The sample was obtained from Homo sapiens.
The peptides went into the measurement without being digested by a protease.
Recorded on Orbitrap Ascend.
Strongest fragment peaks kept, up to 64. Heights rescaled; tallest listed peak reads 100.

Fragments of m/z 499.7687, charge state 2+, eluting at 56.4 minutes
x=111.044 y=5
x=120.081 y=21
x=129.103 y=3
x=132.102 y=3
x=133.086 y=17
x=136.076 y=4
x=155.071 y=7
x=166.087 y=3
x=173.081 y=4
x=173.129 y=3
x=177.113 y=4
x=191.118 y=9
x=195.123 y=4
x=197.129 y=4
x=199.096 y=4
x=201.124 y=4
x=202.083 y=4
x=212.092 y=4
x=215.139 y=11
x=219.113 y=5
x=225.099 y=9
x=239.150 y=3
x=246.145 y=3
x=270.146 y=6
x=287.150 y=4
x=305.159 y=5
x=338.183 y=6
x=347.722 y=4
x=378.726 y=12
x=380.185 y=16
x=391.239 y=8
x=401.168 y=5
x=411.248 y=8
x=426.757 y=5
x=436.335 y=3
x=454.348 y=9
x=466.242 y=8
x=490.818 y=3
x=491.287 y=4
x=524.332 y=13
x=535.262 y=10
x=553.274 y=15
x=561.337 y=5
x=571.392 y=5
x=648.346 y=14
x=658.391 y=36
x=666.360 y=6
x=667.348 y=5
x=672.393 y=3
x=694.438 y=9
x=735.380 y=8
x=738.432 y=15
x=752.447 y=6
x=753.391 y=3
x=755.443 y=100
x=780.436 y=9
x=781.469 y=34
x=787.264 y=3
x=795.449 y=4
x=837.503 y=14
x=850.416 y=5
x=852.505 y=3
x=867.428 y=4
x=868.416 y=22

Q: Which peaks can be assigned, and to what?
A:
y(1) +L 132.102
y(2) +N 246.145
b(2) +SH 225.099
b(3) +L 338.183
b(4) +Q 466.242
b(5) +S 553.274
b(6) +I 666.360
b(7) +S 753.391
b(8) +N 867.428
b(5)-H2O 535.262
b(6)-H2O 648.346
b(7)-H2O 735.380

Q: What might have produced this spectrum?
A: SHLQSISNL
Posterior probability: 99%
Likely also present: FASGLIHRV (2+), giving b(2) 219.113, y(3) 411.248, y(4) 524.332, y(6) 694.438, y(7) 781.469, y(8) 852.505